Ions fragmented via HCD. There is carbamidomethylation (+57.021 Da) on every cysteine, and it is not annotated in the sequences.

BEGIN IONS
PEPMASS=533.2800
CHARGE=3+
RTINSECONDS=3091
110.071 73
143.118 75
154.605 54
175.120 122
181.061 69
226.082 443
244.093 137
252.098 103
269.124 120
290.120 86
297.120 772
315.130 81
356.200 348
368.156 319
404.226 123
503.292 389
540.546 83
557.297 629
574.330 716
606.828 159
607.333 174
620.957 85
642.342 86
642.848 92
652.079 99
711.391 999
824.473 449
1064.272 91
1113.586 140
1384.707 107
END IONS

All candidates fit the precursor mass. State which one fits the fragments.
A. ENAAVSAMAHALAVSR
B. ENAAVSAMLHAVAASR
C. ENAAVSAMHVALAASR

B, that is, ENAAVSAMLHAVAASR.

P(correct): 90%
Fragment assignments: immonium H 110.07 | y1 175.12 | b2-H2O 226.08 | b2 244.09 | internal SAM 290.12 | b3-H2O 297.12 | b3 315.13 | y7 2+ 356.20 | b4-H2O 368.16 | y4 404.23 | y5 503.29 | y11 2+ 557.30 | y6 574.33 | y12 2+ 606.83 | y12 2+ 13C 607.33 | y13 2+ 642.34 | y13 2+ 13C 642.85 | y7 711.39 | y8 824.47 | y11 1113.59